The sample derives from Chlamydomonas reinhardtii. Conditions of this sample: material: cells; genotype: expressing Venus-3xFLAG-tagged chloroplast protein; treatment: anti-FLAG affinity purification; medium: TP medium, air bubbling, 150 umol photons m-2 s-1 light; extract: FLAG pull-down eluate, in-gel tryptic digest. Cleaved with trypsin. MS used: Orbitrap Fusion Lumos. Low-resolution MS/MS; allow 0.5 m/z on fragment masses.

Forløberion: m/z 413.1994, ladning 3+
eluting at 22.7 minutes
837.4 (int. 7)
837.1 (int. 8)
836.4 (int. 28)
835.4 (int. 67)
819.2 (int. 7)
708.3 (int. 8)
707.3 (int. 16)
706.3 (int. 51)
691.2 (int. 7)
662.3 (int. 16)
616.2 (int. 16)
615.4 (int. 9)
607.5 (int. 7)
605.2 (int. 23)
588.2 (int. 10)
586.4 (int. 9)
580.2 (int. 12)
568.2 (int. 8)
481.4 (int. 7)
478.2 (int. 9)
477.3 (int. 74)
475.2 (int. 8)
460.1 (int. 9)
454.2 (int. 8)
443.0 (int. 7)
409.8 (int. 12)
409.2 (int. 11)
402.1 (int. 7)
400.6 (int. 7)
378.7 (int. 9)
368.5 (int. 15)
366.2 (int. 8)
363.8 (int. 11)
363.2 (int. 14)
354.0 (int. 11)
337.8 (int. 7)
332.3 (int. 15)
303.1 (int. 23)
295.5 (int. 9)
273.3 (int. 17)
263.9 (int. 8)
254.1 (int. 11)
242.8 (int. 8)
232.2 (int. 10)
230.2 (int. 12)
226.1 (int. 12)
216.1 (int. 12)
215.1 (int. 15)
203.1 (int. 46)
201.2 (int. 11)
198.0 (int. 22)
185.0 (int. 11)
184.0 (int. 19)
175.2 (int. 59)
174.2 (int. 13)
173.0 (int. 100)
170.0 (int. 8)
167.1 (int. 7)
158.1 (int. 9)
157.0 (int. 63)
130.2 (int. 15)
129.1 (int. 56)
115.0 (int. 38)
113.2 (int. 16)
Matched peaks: {"y1+": 175.2, "b2+": 203.1, "y2-NH3+": 215.1, "y2+": 232.2, "y5++": 303.1, "y6++": 354.0, "y3+": 363.2, "y8++": 475.2, "y4+": 477.3, "y4+ iso1": 478.2, "y5+": 605.2, "y6+": 706.3, "y6+ iso1": 707.3, "y7+": 835.4, "y7+ iso1": 836.4}
Possible peptides:
1. SDSIETKNMGR | 99%
Modified residues: none | Chemical formula: C48H84N16O20S | Calculated mass: 1236.5769 Da | Mass error: -0.4 ppm | Explained intensity: 38% | Cleavages seen: 9 of 10 | Protein: ATP synthase subunit beta, chloroplastic (atpB, P06541) | Taxon: Chlamydomonas reinhardtii